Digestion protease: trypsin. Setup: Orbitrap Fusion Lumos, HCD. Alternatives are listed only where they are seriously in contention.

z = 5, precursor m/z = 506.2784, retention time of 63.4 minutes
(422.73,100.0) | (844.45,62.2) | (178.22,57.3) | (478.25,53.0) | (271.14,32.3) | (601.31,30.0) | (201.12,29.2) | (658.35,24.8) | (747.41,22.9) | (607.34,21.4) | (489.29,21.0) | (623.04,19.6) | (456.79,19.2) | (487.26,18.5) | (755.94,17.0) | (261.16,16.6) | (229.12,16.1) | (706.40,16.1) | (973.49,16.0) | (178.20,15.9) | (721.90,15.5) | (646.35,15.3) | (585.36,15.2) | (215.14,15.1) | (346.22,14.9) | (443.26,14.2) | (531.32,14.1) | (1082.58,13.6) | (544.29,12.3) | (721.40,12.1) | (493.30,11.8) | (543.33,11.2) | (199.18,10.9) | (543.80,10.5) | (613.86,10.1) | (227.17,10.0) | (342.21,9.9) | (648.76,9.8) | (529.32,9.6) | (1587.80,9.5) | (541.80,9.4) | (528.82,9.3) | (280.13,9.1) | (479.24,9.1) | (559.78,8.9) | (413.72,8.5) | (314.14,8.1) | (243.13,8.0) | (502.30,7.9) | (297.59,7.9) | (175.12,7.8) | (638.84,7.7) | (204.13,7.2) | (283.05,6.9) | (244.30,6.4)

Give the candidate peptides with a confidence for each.
VK[+114.0429]TLTGKEIEIDIEPTDKVER
Estimated confidence: secure, 98%

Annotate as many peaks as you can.
175.12	y1
201.12	ID-CO internal
215.14	TL internal
229.12	ID internal
243.13	EI internal
314.14	PTD internal
342.21	b2
413.72	y7-H2O²⁺
422.73	y7²⁺
443.26	b3
478.25	y8-H2O²⁺
487.26	y8²⁺
531.32	y4
543.80	y9²⁺
601.31	y10²⁺
607.34	b10²⁺
646.35	y5
721.40	b12²⁺
721.90	b12²⁺+i
747.41	y6
844.45	y7
973.49	y8